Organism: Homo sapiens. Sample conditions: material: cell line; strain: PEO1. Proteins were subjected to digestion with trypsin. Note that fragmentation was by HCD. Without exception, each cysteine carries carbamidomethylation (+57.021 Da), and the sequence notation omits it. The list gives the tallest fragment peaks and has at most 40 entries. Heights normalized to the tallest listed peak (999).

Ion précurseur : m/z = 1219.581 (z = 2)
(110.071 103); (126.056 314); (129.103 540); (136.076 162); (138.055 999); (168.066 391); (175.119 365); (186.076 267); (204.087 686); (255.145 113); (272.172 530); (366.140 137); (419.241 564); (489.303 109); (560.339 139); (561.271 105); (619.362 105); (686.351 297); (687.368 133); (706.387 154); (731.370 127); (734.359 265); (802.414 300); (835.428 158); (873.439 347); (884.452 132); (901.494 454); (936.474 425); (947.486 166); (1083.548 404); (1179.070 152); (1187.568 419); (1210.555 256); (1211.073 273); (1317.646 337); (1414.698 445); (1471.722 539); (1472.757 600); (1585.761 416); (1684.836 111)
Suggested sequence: GSEGLYM(+15.99)VNGPPHFTESTVFPR
ID confidence: 0.99
Competing matches: none found
Mods: oxidation on M7
Elemental formula: C109H160N28O34S
Monoisotopic mass: 2437.1372 Da
Backbone bonds with an ion: 13 of 21
Taxon: Homo sapiens
Precursor neutral mass: 2437.147 Da
Fragment matches:
110.071	H immonium
136.076	Y immonium
175.119	y1
255.145	y2-17
272.172	y2
419.241	y3
619.362	y5
706.387	y6
835.428	y7
936.474	y8
1083.548	y9
1187.568	prec-64(2+)
1210.555	prec-18(2+)
1211.073	prec-17(2+)
1317.646	y11
1414.698	y12
1471.722	y13
1585.761	y14
1684.836	y15